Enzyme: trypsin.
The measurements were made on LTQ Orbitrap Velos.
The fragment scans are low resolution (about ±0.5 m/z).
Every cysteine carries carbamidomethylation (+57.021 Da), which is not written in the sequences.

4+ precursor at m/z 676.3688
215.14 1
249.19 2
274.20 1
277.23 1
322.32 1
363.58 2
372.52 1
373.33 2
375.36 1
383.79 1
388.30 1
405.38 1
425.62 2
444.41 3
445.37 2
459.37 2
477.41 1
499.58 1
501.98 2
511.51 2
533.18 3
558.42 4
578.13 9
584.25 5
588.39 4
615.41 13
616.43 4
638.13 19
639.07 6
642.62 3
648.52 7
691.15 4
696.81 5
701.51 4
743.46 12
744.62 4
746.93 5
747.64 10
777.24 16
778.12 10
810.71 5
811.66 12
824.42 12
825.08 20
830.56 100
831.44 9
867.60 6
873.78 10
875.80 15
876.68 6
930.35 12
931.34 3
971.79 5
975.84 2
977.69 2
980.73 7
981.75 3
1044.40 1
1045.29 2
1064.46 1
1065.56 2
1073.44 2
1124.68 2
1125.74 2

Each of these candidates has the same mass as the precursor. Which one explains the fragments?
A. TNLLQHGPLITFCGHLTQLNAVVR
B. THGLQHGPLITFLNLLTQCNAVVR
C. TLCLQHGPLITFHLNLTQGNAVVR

C (TLCLQHGPLITFHLNLTQGNAVVR). How many b and y ions match? 9 for A, 11 for B and 22 for C.

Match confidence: 0.99
What each peak is:
mz,ion
373.33,y3
444.41,y4
558.42,y5
588.39,a5
615.41,y6
743.46,y7
744.62,y7 13C
824.42,y22-18^3
830.56,y22^3
873.78,b15^2
930.35,b16^2
980.73,b17^2